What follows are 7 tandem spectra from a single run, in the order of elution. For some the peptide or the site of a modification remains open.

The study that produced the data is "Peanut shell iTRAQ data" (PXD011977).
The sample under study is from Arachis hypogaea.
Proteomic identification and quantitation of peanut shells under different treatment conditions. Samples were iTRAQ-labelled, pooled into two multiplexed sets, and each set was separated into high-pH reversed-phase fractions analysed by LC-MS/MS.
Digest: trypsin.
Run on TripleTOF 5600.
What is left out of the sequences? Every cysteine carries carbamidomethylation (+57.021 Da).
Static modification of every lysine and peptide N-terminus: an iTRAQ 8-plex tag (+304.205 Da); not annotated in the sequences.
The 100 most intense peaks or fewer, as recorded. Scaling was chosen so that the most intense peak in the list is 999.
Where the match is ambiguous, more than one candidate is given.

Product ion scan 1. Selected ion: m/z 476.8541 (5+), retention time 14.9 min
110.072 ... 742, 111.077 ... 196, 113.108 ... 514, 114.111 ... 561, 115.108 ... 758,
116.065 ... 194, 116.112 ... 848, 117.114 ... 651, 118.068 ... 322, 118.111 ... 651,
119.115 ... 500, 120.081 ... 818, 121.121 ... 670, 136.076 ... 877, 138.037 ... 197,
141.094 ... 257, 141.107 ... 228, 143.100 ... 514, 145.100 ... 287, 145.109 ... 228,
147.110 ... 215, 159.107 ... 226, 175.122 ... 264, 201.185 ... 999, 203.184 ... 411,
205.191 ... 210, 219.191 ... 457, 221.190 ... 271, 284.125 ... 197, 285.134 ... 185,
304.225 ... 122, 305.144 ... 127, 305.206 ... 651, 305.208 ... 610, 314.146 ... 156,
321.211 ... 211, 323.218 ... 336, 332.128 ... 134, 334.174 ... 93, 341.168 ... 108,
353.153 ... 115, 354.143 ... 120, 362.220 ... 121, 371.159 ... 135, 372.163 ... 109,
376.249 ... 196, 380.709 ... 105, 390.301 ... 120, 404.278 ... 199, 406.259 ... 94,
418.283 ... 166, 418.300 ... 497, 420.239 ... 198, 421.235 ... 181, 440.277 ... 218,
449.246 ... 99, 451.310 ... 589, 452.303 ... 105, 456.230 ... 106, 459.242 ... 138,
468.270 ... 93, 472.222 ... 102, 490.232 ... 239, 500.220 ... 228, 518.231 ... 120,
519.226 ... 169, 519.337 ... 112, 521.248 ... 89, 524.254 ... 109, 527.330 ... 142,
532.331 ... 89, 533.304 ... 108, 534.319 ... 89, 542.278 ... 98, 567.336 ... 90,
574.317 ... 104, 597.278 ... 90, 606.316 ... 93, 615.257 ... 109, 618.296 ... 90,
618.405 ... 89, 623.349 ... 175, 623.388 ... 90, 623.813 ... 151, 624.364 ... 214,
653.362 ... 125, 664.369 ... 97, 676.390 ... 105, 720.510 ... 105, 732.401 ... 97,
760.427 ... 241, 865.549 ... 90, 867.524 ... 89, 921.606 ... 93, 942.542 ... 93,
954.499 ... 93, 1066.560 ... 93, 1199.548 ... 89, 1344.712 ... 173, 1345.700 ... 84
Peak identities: [(110.072, "immonium H"), (111.077, "immonium H isotope"), (113.108, "reporter ion"), (114.111, "reporter ion"), (115.108, "reporter ion"), (116.112, "reporter ion"), (117.114, "reporter ion"), (118.111, "reporter ion"), (119.115, "reporter ion"), (121.121, "reporter ion"), (136.076, "immonium Y"), (380.709, "y4++"), (390.301, "a1"), (418.300, "b1"), (449.246, "y5++"), (451.310, "y1"), (542.278, "y7++"), (623.813, "y8++"), (760.427, "y4"), (954.499, "y6")]
Assignment: IPADSFVVYQ[+0.9840]GHHGDK via the M+1 peak, probability 0.40

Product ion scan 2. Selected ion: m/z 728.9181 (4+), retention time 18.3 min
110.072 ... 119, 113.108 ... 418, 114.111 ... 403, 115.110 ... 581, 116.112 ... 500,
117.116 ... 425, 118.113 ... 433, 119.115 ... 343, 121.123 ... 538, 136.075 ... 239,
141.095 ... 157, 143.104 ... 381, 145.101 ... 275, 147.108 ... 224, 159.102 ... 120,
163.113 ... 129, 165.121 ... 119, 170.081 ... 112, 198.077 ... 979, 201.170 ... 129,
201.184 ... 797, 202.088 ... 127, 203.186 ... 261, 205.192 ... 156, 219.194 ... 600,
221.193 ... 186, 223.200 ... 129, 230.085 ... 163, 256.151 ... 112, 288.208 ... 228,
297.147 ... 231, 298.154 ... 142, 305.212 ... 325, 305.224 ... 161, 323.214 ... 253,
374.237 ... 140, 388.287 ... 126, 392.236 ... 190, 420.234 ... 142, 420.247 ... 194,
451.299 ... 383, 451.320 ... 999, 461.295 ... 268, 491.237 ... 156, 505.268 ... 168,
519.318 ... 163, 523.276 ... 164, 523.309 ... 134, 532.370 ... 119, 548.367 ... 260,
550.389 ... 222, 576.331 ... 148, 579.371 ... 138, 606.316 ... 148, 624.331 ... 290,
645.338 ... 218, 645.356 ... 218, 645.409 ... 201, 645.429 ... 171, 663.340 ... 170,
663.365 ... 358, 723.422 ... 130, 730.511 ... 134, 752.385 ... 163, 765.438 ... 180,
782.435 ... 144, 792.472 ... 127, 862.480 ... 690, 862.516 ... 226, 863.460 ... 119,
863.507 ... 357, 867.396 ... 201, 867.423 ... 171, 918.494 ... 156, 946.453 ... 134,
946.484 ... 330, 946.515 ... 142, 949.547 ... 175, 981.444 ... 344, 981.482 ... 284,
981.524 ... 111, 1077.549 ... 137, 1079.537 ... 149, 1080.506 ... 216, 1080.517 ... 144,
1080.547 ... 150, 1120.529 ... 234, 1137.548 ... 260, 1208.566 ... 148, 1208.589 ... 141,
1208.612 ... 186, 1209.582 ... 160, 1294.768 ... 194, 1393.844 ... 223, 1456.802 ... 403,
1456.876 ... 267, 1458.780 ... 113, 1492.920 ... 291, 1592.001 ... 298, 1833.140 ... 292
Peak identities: [(113.108, "reporter ion"), (114.111, "reporter ion"), (115.110, "reporter ion"), (116.112, "reporter ion"), (117.116, "reporter ion"), (118.113, "reporter ion"), (119.115, "reporter ion"), (121.123, "reporter ion"), (305.212, "whole tag"), (392.236, "b1"), (451.320, "y1"), (505.268, "b2-H2O"), (523.276, "b2"), (579.371, "y2"), (606.316, "b3-H2O"), (624.331, "b3"), (730.511, "int. VVVK"), (752.385, "b4"), (765.438, "y4"), (862.480, "y5"), (867.423, "b5"), (981.444, "b6"), (1080.517, "b7"), (1120.529, "b8-NH3"), (1137.548, "b8"), (1208.589, "b9"), (1209.582, "b9 isotope"), (1294.768, "y6"), (1393.844, "y7"), (1492.920, "y8"), (1592.001, "y9"), (1833.140, "y12")]
Assignment: SMTQN[+0.9840]NVGALVVVKPGEQK, probability 0.80 / SMTQNN[+0.9840]VGALVVVKPGEQK, probability 0.15
Protein's organism: Arachis hypogaea

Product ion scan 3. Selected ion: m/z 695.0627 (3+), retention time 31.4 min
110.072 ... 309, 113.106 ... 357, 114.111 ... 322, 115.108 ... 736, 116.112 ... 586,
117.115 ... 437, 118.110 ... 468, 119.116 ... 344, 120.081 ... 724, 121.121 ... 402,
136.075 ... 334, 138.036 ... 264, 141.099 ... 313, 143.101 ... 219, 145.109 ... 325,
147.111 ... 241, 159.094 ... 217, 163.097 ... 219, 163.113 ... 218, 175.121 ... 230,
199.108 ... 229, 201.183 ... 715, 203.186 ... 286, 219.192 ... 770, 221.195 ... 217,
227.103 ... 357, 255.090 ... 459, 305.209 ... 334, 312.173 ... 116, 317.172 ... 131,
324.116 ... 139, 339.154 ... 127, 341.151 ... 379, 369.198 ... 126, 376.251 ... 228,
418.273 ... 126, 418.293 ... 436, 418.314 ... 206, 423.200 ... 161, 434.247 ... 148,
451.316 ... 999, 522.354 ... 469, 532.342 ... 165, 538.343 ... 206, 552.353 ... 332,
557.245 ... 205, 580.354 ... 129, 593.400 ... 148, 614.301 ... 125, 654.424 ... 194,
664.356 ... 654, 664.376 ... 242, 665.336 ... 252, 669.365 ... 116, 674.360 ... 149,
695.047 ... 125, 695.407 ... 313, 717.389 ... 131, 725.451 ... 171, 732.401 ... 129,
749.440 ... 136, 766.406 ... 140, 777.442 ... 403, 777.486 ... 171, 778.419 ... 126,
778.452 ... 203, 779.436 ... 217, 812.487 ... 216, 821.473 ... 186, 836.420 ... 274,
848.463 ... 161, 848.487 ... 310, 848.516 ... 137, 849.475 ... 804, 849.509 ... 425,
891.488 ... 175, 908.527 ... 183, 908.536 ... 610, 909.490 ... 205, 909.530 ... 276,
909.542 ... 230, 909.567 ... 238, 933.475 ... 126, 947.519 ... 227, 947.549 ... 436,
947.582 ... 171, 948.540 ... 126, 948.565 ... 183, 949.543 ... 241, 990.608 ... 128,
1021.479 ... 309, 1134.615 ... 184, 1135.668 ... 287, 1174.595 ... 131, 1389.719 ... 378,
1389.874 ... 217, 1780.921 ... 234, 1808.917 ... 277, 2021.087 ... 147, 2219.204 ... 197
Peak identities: [(113.106, "reporter ion"), (114.111, "reporter ion"), (115.108, "reporter ion"), (116.112, "reporter ion"), (117.115, "reporter ion"), (118.110, "reporter ion"), (119.116, "reporter ion"), (121.121, "reporter ion"), (305.209, "whole tag"), (418.293, "b1"), (451.316, "y1"), (552.353, "y2"), (664.356, "b3"), (777.442, "b4"), (778.452, "b4 isotope"), (848.487, "b5"), (891.488, "y6-NH3"), (908.536, "y6"), (909.542, "y6 isotope"), (947.549, "b6"), (1134.615, "y8")]
Assignment: LMDLAVPEPSATTK via the M+2 peak, probability 0.99
PTMs: only the fixed ones
Residues whose order the peaks leave open: M2-D3, P7-E8, P9-T12

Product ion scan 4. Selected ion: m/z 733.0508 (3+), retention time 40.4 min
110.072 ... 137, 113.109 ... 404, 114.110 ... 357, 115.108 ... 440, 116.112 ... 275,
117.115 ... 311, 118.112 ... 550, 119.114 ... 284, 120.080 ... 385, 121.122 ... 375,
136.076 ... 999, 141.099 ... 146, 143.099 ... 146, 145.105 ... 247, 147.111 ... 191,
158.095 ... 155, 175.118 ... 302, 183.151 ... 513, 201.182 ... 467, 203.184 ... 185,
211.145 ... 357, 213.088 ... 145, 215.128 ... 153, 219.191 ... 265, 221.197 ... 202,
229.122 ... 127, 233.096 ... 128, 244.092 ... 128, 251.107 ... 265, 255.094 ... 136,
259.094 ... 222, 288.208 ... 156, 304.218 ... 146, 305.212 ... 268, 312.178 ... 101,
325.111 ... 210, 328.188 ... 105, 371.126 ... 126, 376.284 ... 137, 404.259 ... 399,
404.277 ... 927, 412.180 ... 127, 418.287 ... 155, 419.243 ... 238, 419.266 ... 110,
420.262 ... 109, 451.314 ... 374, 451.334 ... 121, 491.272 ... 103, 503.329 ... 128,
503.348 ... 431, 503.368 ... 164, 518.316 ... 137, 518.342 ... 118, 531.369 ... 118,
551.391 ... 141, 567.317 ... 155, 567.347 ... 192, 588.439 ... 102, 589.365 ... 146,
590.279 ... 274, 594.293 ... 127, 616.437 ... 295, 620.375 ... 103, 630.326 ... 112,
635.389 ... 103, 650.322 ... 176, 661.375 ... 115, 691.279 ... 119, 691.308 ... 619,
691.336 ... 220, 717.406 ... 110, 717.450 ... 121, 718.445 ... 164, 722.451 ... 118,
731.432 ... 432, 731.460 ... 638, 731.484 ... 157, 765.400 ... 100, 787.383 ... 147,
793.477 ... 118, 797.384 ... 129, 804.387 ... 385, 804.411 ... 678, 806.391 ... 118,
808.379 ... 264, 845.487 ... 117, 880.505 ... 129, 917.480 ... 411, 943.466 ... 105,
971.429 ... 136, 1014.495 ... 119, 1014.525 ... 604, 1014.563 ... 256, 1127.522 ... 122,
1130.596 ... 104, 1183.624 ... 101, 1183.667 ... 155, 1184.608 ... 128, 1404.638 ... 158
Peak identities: [(113.109, "reporter ion"), (114.110, "reporter ion"), (115.108, "reporter ion"), (116.112, "reporter ion"), (117.115, "reporter ion"), (118.112, "reporter ion"), (119.114, "reporter ion"), (121.122, "reporter ion"), (136.076, "immonium Y"), (158.095, "y1-NH3"), (175.118, "y1"), (305.212, "whole tag"), (328.188, "int. VLD"), (376.284, "a1"), (404.277, "b1"), (503.348, "b2"), (588.439, "a3"), (590.279, "y5"), (616.437, "b3"), (691.308, "y6"), (787.383, "y7-NH3"), (804.411, "y7"), (917.480, "y8"), (1014.525, "y9"), (1183.624, "b8")]
Assignment: VVLDYSSDPLITD[-18.0106]GNFR, probability 0.50 / VVLDYSSDPLIT[-18.0106]DGNFR, probability 0.35
Protein's organism: Arachis hypogaea

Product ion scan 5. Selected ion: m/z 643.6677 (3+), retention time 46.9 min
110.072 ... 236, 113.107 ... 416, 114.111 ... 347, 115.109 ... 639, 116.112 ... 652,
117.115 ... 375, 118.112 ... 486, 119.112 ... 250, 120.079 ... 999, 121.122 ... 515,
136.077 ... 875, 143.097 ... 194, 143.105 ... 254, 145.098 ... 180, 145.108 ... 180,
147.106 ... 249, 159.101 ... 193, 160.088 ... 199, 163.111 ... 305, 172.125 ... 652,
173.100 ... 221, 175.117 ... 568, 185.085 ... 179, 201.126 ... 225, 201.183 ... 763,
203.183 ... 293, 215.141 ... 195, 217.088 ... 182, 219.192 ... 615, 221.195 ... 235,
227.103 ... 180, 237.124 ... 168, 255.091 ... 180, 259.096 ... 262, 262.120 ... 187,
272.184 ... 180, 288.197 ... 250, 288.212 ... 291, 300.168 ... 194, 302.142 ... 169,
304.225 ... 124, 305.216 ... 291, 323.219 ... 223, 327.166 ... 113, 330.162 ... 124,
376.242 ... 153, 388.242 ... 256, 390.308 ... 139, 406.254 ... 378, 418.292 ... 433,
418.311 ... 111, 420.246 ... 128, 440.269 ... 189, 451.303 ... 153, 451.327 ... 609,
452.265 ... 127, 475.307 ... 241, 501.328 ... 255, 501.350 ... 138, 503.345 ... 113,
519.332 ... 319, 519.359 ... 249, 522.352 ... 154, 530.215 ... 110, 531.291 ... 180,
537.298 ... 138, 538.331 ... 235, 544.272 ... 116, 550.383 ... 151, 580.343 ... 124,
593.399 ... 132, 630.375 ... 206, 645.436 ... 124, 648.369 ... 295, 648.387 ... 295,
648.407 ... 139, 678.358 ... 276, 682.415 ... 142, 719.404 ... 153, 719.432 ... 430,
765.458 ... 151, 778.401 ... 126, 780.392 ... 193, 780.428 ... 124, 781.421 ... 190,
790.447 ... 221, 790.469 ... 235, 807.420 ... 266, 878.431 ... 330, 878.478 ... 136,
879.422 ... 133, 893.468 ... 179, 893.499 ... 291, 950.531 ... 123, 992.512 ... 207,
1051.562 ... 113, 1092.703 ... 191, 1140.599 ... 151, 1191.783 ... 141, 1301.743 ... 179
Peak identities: [(113.107, "reporter ion"), (114.111, "reporter ion"), (115.109, "reporter ion"), (116.112, "reporter ion"), (117.115, "reporter ion"), (118.112, "reporter ion"), (119.112, "reporter ion"), (121.122, "reporter ion"), (175.117, "y1"), (288.197, "y2"), (406.254, "b1"), (501.328, "b2-H2O"), (531.291, "y4"), (630.375, "b3-H2O"), (648.387, "b3"), (678.358, "y5"), (719.432, "b4"), (790.469, "b5"), (878.431, "y7"), (1051.562, "b7")]
Assignment: TLEAAFNAEFNEIR, probability 0.99
PTMs: only the fixed ones
Specificity: one end was not made by the enzyme
Residues whose order the peaks leave open: L2-E3, F6-N7, A8-E9, N11-E12

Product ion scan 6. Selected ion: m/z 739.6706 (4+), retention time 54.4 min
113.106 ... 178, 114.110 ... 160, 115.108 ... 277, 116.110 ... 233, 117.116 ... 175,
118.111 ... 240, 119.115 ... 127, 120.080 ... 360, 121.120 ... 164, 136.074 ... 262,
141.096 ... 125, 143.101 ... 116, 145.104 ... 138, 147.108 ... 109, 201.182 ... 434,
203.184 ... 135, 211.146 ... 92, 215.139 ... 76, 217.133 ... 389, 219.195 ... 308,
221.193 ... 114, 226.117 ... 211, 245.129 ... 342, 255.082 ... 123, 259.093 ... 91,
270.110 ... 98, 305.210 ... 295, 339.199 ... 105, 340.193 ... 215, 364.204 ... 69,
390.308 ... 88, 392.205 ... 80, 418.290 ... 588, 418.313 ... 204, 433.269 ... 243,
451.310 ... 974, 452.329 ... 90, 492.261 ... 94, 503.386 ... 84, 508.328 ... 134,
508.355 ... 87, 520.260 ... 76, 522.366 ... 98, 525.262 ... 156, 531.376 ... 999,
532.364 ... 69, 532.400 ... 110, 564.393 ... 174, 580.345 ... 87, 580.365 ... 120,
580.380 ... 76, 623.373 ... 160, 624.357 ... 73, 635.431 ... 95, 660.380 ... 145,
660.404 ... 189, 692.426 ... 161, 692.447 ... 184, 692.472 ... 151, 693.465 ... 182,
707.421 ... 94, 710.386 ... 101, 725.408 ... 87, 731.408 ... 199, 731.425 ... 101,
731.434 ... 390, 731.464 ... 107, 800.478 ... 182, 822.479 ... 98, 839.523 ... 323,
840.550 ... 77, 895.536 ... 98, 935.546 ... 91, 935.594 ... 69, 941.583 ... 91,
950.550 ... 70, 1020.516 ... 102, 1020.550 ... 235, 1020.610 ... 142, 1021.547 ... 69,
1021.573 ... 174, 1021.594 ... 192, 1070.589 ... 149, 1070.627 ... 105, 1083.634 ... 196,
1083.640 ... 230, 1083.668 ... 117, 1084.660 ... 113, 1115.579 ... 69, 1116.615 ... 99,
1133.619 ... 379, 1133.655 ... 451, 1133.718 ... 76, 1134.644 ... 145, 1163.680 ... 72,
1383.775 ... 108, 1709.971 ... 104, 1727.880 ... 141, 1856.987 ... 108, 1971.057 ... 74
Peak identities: [(113.106, "reporter ion"), (114.110, "reporter ion"), (115.108, "reporter ion"), (116.110, "reporter ion"), (117.116, "reporter ion"), (118.111, "reporter ion"), (119.115, "reporter ion"), (121.120, "reporter ion"), (305.210, "whole tag"), (433.269, "b1"), (451.310, "y1"), (580.365, "y2"), (660.404, "b3"), (731.434, "b4"), (822.479, "y4"), (941.583, "b6"), (1070.627, "b7"), (1163.680, "y7"), (1383.775, "b10")]
Assignment: QLNAPLEVVDPQIADIIELEK, probability 0.99
PTMs: only the fixed ones
Protein's organism: Arachis hypogaea
Residues whose order the peaks leave open: L2-N3, P5-L6, V8-D10, P11-A14, D15-I17, E18-L19

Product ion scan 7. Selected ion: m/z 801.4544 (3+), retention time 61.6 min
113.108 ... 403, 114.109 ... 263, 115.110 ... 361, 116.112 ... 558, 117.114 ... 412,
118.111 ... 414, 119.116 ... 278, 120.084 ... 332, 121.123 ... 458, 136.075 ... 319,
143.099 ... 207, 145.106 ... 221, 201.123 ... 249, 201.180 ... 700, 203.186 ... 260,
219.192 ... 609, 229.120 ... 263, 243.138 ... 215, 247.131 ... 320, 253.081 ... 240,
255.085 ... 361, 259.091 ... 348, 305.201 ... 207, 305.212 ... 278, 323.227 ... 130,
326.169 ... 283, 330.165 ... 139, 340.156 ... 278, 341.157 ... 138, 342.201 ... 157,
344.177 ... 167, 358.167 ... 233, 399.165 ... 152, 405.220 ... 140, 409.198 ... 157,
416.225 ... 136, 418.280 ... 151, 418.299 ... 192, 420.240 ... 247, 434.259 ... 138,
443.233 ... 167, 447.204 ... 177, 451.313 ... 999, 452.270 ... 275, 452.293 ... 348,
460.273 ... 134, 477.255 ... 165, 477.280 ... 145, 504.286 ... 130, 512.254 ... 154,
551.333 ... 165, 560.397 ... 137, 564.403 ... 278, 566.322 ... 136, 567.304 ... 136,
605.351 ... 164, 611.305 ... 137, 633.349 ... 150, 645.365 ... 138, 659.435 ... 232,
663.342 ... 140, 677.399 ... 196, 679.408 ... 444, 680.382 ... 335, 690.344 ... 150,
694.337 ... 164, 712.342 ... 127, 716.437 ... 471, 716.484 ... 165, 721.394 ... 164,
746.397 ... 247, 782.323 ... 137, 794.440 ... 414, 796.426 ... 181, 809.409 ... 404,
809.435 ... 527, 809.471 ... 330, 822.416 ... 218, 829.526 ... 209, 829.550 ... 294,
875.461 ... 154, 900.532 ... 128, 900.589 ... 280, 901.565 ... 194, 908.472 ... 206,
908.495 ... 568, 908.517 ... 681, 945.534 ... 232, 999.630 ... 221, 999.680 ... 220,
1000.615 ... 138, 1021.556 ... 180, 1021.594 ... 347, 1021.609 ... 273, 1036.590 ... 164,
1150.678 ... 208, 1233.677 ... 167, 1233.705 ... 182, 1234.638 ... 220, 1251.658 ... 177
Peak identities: [(113.108, "reporter ion"), (114.109, "reporter ion"), (115.110, "reporter ion"), (116.112, "reporter ion"), (117.114, "reporter ion"), (118.111, "reporter ion"), (119.116, "reporter ion"), (305.212, "whole tag"), (451.313, "y1"), (564.403, "y2"), (566.322, "y7-H2O++"), (680.382, "b3"), (809.435, "b4"), (908.495, "b5"), (1021.594, "b6"), (1036.590, "y6"), (1233.677, "b8-H2O"), (1251.658, "b8")]
Assignment: FVEEVLETIELDDIK via the M+2 peak, probability 0.99
PTMs: only the fixed ones
Protein's organism: Arachis hypogaea
Residues whose order the peaks leave open: F1-E3, E7-T8, E10-D13